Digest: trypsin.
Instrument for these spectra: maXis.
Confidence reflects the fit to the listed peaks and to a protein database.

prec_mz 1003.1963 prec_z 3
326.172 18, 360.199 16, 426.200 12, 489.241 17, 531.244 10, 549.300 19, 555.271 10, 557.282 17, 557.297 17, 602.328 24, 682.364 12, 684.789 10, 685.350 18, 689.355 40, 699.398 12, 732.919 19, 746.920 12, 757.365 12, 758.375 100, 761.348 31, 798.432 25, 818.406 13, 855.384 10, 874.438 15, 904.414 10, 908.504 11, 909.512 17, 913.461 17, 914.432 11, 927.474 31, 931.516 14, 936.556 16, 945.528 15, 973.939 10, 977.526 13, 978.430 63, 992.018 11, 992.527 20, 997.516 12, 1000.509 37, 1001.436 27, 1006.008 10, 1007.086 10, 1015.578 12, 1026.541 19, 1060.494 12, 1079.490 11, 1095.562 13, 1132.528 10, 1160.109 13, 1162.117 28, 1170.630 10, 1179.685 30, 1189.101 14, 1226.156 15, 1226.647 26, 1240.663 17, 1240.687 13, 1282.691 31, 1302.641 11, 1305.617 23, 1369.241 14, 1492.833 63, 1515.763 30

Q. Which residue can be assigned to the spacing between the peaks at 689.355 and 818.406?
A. The interval measures 129.051 and matches glutamate (E), residue mass 129.043.

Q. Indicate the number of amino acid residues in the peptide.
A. 28 residues in total.

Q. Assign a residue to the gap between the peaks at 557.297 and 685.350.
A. The spacing comes out at 128.053. That corresponds to glutamine (Q), residue mass 128.059.

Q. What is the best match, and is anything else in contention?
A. {"DGVTAIQLDIKPAGIPLDIVC(cam)ESLENAR": "99%"}

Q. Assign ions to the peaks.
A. int. PLD at 326.172 | y_3 at 360.199 | b_5-H2O at 426.200 | y_4 at 489.241 | b_6 at 557.297 | y_5 at 602.328 | b_7 at 685.350 | y_6 at 689.355 | b_15++ at 746.920 | y_13++ at 758.375 | b_8 at 798.432 | y_7 at 818.406 | b_18++ at 909.512 | b_9 at 913.461 | y_17++ at 927.474 | y_8 at 978.430 | parent-NH3+++ at 997.516 | b_20++ at 1015.578 | b_10 at 1026.541 | b_22++ at 1160.109 | y_21++ at 1162.117 | y_22++ at 1226.156 | y_23++ at 1282.691 | y_11 at 1305.617 | b_15 at 1492.833

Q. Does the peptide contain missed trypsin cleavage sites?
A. Count: 0.

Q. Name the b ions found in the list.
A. b6, b7, b8, b9, b10, b15, b18, b20 and b22.

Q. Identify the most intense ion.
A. The peak at m/z 758.375 belongs to y_13++, i.e. the last 13 residues (PLDIVCESLENAR), charge 2+.